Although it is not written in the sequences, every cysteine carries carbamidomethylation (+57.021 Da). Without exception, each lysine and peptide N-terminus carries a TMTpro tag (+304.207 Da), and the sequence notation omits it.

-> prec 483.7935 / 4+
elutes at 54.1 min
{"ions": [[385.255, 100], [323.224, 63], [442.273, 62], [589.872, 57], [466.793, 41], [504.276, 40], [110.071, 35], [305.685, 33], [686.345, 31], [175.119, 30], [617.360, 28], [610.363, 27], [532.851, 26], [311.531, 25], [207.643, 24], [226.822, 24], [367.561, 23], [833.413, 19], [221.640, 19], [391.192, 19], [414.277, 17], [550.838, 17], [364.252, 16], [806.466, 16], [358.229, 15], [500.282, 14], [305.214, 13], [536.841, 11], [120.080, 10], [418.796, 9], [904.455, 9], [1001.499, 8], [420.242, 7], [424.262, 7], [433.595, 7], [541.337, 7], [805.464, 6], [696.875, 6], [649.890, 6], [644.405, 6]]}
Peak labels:
175.119  y1+ +R
391.192  y3+ +SE
504.276  y4+ +I
617.360  y5+ +L
418.796  b2++ +VK
532.851  b4++ +LD
589.872  b5++ +N
649.890  b6-NH3++
110.071  Imm-H
305.214  whole tag
Proposed sequence: VKLDNHLISER (99%)
PTMs: only the fixed ones; Molecular formula: C73[13C]14H148N20[15N]4O24; Theoretical neutral mass: 1931.1449 Da; Precursor mass error: -0.0 ppm; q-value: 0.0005; Residues the ladder does not order: V1-K2, L3-D4, S9-E10

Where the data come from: Proteolysis: trypsin. Instrument for these spectra: Orbitrap Fusion Lumos.